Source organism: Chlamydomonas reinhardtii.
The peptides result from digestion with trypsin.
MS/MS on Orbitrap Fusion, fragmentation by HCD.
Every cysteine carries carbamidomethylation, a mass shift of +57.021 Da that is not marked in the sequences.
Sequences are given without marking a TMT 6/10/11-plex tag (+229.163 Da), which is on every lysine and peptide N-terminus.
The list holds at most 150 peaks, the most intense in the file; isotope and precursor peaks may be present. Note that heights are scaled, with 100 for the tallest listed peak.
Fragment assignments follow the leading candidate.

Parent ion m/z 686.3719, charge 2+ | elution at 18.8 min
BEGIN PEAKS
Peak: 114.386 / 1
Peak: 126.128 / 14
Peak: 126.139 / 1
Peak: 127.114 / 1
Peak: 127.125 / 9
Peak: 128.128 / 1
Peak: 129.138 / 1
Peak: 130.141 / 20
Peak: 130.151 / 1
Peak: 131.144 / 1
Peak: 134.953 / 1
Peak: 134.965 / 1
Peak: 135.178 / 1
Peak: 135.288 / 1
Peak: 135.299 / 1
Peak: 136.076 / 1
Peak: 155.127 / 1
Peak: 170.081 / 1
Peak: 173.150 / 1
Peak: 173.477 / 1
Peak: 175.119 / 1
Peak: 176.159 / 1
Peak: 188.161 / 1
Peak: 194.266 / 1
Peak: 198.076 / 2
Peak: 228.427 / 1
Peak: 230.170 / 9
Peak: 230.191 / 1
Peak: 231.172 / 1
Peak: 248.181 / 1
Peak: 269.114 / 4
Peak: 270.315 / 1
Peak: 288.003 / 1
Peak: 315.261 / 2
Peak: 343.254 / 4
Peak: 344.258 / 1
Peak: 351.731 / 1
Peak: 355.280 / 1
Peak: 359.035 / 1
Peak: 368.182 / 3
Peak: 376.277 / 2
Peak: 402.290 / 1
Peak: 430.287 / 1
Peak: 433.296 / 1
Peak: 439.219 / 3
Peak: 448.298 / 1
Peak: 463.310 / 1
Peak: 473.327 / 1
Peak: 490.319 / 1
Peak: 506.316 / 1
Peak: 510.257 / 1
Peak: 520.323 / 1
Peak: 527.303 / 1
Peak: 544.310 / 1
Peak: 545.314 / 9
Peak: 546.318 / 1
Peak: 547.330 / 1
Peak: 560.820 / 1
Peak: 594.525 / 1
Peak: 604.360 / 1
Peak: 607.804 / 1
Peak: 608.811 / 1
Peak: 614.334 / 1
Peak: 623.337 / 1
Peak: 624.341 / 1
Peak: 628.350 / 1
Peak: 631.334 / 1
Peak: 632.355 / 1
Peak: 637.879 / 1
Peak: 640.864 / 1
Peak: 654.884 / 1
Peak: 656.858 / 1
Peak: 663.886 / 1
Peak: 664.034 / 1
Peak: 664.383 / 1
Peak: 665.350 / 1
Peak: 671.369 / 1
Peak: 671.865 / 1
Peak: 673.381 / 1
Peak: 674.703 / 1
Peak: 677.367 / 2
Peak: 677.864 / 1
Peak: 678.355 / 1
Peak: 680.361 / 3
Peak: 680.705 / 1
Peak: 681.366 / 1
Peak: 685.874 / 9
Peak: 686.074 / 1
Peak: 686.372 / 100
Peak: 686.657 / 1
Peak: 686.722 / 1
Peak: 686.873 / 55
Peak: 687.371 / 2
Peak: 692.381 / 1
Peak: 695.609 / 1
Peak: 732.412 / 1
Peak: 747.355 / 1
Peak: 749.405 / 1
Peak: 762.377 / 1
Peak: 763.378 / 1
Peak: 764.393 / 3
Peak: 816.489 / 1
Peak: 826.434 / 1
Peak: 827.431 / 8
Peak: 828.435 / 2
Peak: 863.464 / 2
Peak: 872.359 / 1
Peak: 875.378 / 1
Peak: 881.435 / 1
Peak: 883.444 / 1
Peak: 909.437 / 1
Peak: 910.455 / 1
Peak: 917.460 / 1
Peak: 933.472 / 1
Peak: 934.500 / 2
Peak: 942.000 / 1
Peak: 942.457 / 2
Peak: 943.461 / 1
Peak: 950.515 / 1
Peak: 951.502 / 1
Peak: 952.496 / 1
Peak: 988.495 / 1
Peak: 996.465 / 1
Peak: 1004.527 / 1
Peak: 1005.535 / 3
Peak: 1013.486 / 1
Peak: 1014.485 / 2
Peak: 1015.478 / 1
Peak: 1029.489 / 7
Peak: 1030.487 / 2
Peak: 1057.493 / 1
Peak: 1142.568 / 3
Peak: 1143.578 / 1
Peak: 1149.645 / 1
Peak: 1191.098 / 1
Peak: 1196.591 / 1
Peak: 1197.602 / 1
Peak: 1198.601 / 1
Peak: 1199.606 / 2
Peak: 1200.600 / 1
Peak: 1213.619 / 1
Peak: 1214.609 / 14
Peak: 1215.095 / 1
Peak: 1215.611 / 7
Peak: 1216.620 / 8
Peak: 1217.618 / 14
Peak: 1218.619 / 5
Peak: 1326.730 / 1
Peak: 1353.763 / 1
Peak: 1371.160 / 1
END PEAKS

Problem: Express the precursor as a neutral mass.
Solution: Multiplying (m/z − 1.00728) by 2 gives a neutral mass of 1370.729 Da.

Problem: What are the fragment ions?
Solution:
m/z 376.277: y1 +K
m/z 463.310: y2 +S
m/z 623.337: y3 +C
m/z 680.361: y4 +G
m/z 827.431: y5 +F
m/z 942.457: y6 +D
m/z 1029.489: y7 +S
m/z 343.254: b1 +L
m/z 430.287: b2 +S
m/z 545.314: b3 +D
m/z 692.381: b4 +F
m/z 749.405: b5 +G
m/z 909.437: b6 +C
m/z 996.465: b7 +S
m/z 527.303: b3-H2O
m/z 315.261: a1
m/z 402.290: a2
m/z 881.435: a6
m/z 677.367: prec-H2O++
m/z 686.372: prec++
m/z 230.170: tag ion
m/z 126.128: tag reporter
m/z 127.125: tag reporter
m/z 128.128: tag reporter
m/z 129.138: tag reporter
m/z 130.141: tag reporter
m/z 131.144: tag reporter
m/z 231.172: tag ion isotope
m/z 344.258: b1 isotope
m/z 546.318: b3 isotope
m/z 624.341: y3 isotope
m/z 677.864: prec-H2O++ isotope
m/z 681.366: y4 isotope
m/z 686.873: prec++ isotope
m/z 687.371: prec++ 2nd isotope
m/z 828.435: y5 isotope
m/z 943.461: y6 isotope
m/z 1030.487: y7 isotope

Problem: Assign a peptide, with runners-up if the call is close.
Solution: LSDFGCSK
Estimated probability: 0.99

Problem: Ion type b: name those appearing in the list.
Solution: b1, b2, b3, b4, b5, b6 and b7.

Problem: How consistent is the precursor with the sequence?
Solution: The expected m/z is 686.3708, making the error +1.7 ppm.

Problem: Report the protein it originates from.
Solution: Uncharacterized protein (CHLRE_10g428650v5, A0A2K3D9N8), residues 351 to 358.